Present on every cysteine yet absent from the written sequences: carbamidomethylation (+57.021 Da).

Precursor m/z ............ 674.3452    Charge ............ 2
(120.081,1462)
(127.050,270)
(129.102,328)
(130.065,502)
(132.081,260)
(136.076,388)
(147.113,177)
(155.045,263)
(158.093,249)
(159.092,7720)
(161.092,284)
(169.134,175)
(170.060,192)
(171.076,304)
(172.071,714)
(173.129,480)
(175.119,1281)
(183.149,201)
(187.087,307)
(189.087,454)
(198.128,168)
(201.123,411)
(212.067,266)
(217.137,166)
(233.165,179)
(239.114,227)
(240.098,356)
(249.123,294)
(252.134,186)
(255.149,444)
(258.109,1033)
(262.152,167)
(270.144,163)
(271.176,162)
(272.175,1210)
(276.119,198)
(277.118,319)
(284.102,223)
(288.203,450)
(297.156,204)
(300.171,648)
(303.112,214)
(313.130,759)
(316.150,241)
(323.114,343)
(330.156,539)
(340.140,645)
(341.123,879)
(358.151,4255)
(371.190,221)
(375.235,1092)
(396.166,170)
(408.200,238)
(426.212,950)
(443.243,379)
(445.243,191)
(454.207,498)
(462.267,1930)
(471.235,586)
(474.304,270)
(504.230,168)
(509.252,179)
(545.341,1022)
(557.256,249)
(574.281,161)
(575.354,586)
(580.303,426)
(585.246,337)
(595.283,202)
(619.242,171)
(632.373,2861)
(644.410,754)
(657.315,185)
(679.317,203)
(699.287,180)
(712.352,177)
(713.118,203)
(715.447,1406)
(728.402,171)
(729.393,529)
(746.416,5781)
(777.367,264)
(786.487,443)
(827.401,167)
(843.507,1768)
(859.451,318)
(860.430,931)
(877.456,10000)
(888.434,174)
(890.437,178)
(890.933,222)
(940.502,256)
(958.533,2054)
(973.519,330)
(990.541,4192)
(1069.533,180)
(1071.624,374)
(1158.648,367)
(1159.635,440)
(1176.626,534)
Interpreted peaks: [(175.119, "y1"), (288.203, "y2"), (375.235, "y3"), (462.267, "y4"), (575.354, "y5"), (632.373, "y6"), (746.416, "y7"), (877.456, "y8"), (990.541, "y9"), (1176.626, "y10"), (172.071, "b2"), (358.151, "b3"), (471.235, "b4"), (158.093, "y1-NH3"), (271.176, "y2-NH3"), (445.243, "y4-NH3"), (728.402, "y7-H2O"), (729.393, "y7-NH3"), (859.451, "y8-H2O"), (860.430, "y8-NH3"), (973.519, "y9-NH3"), (580.303, "y10-NH3++"), (155.045, "b2-NH3"), (340.140, "b3-H2O"), (341.123, "b3-NH3"), (454.207, "b4-NH3"), (585.246, "b5-NH3"), (699.287, "b6-NH3"), (330.156, "a3"), (443.243, "a4"), (173.129, "int(LS-CO)"), (201.123, "int(LS)"), (272.175, "int(WL-CO)"), (300.171, "int(WL)"), (303.112, "int(MNG)"), (159.092, "immonium W")]
Match: GNWLMNGLSSLR 0.99
Modified residues: none; Precursor error: -0.5 ppm; From protein: Rho GTPase-activating protein 22 (ARHGAP22, Q7Z5H3); Position in protein: 458-469; Stretches of unproven order: G1-N2

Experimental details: Sample organism: Homo sapiens. Precursors were fragmented using HCD.